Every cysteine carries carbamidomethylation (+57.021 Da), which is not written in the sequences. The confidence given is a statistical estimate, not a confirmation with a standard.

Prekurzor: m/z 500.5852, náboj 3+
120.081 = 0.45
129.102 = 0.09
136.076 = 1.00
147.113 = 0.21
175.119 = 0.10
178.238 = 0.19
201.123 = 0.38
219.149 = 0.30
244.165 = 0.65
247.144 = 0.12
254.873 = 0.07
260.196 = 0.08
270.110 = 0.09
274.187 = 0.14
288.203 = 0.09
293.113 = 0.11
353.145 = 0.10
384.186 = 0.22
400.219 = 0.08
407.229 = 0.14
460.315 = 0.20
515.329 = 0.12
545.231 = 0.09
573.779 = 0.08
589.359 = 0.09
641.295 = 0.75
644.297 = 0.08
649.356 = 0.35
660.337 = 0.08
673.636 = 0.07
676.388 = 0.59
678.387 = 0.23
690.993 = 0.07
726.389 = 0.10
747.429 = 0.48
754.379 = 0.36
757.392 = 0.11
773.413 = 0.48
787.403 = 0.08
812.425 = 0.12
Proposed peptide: VFAPDGTYELYPK - almost certain, 99%
PTMs: none | Chemical formula: C72H102N14O21 | Theoretical neutral mass: 1498.7344 Da | Explained intensity: 39% | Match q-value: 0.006 | Residues whose order the peaks leave open: V1-F2, A3-T7, E9-L10
Peak assignments: 120.081 Imm-F | 129.102 y1-18 | 136.076 Imm-Y | 147.113 y1 | 219.149 a2 | 244.165 y2 | 247.144 b2 | 270.110 int(PDG) | 407.229 y3 | 649.356 y5 | 812.425 y6

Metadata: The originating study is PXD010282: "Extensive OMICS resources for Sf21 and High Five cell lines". The study covers Spodoptera frugiperda and Trichoplusia ni. Sample conditions: strain: High Five; material: cells; extract: tryptic peptides, high pH reversed-phase prefractionated; method: MaxQuant Andromeda peak list, HCD FTMS. Cleaved with trypsin. Processing: isotope clusters collapsed and converted to charge 1; other peaks left as measured.